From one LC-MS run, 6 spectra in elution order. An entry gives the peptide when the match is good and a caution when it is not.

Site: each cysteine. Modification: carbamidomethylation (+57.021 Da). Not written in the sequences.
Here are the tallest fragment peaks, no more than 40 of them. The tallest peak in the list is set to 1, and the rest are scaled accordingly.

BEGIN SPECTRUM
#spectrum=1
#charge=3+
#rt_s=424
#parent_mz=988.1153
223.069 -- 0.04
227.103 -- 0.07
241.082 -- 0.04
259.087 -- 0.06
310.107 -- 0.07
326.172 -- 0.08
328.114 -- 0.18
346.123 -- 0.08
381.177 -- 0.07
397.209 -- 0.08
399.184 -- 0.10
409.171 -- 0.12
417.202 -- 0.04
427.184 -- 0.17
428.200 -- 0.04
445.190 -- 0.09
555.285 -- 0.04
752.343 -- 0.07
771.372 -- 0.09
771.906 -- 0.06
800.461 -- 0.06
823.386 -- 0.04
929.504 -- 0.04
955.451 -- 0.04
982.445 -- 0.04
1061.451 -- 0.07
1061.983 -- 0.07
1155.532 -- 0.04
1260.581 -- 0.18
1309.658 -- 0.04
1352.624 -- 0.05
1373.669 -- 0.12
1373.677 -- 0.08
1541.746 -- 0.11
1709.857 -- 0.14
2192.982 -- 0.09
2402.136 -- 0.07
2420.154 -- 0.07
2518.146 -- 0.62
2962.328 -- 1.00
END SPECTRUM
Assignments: 800.461 [y7], 929.504 [y8], 1373.669 [y12], 1541.746 [y14], 771.372 [y14++], 1709.857 [y16], 982.445 [y18++], 2192.982 [y21], 2518.146 [y24], 1352.624 [y26++], 346.123 [b3], 445.190 [b4], 1309.658 [y12-CH4SO], 2420.154 [y24-H3PO4], 241.082 [b2-H2O], 328.114 [b3-H2O], 427.184 [b4-H2O], 752.343 [b7-H2O], 823.386 [b8-H2O], 1155.532 [b12-H3PO4], 417.202 [a4], 955.451 [precursor-H3PO4+++], 2962.328 [precursor], 227.103 [internal PE], 326.172 [internal VPE], 397.209 [internal PEVA]
Proposed sequence: EESVPEVASASS(+79.97)PAPAPM(+15.99)AEEPKAEEVK
Certainty: 65%
Alternatives: EESVPEVASAS(+79.97)SPAPAPM(+15.99)AEEPKAEEVK - 15%; EESVPEVAS(+79.97)ASSPAPAPM(+15.99)AEEPKAEEVK - 5%
The fragments leave the site open.

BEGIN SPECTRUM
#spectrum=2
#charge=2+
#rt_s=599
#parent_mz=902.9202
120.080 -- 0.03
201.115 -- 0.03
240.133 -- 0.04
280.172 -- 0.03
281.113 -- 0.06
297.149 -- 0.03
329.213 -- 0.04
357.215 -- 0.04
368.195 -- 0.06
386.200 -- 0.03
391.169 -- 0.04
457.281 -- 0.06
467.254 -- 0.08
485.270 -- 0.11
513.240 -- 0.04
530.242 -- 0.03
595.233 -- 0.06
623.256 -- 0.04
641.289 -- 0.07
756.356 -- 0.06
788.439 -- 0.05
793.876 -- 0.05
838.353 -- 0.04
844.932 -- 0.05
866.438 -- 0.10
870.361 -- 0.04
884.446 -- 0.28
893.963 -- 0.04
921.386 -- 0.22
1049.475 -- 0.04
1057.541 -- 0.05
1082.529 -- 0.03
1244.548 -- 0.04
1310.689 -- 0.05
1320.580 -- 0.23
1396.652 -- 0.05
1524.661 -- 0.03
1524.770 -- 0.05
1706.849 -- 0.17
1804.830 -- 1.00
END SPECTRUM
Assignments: 281.113 [y2], 595.233 [y5], 921.386 [y8], 1320.580 [y12], 357.215 [b4], 485.270 [b6], 884.446 [b10], 1082.529 [b12], 1396.652 [b15], 391.169 [y3-H2O], 240.133 [b3-H2O], 467.254 [b6-H2O], 866.438 [b10-H2O], 1804.830 [precursor], 641.289 [internal PTQADQ], 120.080 [Imm-F]
Proposed sequence: VTGVGAPSSQPTQADQFD
Certainty: 90%

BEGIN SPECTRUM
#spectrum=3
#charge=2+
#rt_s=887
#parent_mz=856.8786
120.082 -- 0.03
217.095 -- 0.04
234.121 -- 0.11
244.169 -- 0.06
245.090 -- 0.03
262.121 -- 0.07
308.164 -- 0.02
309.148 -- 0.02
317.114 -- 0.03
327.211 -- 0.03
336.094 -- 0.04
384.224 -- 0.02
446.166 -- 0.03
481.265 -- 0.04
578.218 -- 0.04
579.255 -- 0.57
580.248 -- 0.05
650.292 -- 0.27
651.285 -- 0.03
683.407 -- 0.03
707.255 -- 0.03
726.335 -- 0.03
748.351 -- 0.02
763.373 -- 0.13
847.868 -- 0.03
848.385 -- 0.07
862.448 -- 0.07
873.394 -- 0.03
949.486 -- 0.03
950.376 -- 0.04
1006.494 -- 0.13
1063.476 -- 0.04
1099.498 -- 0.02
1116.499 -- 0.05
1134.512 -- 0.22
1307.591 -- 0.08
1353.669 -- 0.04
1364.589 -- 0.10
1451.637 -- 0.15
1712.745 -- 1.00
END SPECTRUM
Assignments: 244.169 [y2], 579.255 [y5], 650.292 [y6], 763.373 [y7], 862.448 [y8], 949.486 [y9], 1006.494 [y10], 1307.591 [y13], 1364.589 [y14], 1451.637 [y15], 726.335 [y15++], 262.121 [b2], 578.218 [b6], 707.255 [b7], 950.376 [b10], 1063.476 [b11], 1134.512 [b12], 384.224 [y4-H3PO4], 1353.669 [y15-H3PO4], 245.090 [b2-NH3], 446.166 [b5-NH3], 1116.499 [b12-H2O], 234.121 [a2], 847.868 [precursor-H2O++], 336.094 [internal PGT(+79.97)], 120.082 [Imm-F]
Proposed sequence: NFSGGDEGSVLAPGT(+79.97)PK
Certainty: 99%

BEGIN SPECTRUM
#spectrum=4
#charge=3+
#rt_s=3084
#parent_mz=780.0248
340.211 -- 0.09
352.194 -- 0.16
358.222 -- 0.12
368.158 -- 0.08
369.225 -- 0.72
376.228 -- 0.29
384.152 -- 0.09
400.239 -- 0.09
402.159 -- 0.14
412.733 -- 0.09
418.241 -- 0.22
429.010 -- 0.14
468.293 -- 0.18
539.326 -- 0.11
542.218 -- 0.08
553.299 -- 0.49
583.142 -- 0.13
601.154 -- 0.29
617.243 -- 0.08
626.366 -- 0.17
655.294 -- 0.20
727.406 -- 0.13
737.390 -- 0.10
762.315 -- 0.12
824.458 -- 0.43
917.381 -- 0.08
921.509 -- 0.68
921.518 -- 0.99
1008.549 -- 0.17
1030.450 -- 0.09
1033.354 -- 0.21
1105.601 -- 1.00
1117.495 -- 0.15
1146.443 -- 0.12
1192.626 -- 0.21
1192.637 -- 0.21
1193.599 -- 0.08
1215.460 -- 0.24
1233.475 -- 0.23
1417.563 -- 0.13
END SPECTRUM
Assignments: 369.225 [y3], 468.293 [y4], 539.326 [y5], 626.366 [y6], 727.406 [y7], 824.458 [y8], 412.733 [y8++], 921.518 [y9], 1008.549 [y10], 1105.601 [y11], 553.299 [y11++], 1192.637 [y12], 1033.354 [b10], 1146.443 [b11], 1233.475 [b12], 1417.563 [b14], 352.194 [y3-NH3], 402.159 [b5-H3PO4], 1215.460 [b12-H2O]
Proposed sequence: S(+79.97)SSSASALM(+15.99)DLSPSPPTSAVPPR
Certainty: 25%
Alternatives: SSS(+79.97)SASALM(+15.99)DLSPSPPTSAVPPR - 20%; SSSS(+79.97)ASALM(+15.99)DLSPSPPTSAVPPR - 20%; SS(+79.97)SSASALM(+15.99)DLSPSPPTSAVPPR - 20%; none of these - 15%
The fragments leave the site open.

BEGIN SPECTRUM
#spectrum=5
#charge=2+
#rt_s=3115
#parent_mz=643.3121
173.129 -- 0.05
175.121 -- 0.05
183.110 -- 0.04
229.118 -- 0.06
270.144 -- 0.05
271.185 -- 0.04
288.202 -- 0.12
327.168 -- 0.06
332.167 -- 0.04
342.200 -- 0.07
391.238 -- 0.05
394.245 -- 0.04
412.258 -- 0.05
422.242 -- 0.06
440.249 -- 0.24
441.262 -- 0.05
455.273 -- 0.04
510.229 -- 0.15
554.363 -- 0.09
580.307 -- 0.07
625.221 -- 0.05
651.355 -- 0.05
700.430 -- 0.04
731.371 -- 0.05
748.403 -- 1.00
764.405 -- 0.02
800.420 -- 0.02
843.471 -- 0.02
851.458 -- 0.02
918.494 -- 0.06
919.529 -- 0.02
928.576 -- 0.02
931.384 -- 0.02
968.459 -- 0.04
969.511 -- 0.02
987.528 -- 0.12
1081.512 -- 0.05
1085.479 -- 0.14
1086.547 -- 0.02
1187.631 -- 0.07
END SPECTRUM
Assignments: 175.121 [y1], 288.202 [y2], 580.307 [y4], 651.355 [y5], 748.403 [y6], 918.494 [y8], 731.371 [y6-NH3], 843.471 [y7-H2O], 422.242 [y7-H2O++], 987.528 [y9-H3PO4], 183.110 [b2-H2O], 270.144 [b3-H3PO4], 327.168 [b4-H3PO4], 440.249 [b5-H3PO4], 173.129 [a2]
Proposed sequence: SIS(+79.97)GLPAYEIR
Certainty: 85%
Alternatives: S(+79.97)ISGLPAYEIR - 10%
The fragments leave the site open.

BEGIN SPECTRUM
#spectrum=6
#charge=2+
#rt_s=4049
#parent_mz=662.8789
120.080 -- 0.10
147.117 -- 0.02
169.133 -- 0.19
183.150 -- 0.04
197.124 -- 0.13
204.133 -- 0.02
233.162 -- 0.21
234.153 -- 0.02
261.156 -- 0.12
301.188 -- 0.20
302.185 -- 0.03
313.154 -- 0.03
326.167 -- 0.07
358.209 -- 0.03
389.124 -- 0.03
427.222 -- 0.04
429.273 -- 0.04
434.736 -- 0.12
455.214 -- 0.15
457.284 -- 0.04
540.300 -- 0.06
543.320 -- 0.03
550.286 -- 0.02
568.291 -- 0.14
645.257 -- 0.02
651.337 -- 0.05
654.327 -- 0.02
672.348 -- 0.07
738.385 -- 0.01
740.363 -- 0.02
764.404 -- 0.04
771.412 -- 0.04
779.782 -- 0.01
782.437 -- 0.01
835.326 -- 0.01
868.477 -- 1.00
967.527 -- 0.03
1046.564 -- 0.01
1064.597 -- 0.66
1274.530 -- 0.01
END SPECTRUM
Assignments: 204.133 [y2], 301.188 [y3], 543.320 [y5], 672.348 [y6], 771.412 [y7], 868.477 [y8], 434.736 [y8++], 967.527 [y9], 1064.597 [y10], 261.156 [b2], 358.209 [b3], 457.284 [b4], 782.437 [b7], 654.327 [y6-H2O], 1046.564 [y10-H2O], 233.162 [a2], 169.133 [internal PV-CO], 197.124 [internal PV], 326.167 [internal PVE], 568.291 [internal PVEEL], 120.080 [Imm-F]
Proposed sequence: FLPVPVEELPGK
Certainty: 99%

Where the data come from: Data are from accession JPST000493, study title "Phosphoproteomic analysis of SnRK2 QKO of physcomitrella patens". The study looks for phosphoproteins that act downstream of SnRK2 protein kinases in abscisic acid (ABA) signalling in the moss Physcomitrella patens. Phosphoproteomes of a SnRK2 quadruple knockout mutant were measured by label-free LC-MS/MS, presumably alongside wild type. The sample: organism: Physcomitrella patens. Proteins were proteolysed with trypsin. Recorded on TripleTOF 5600.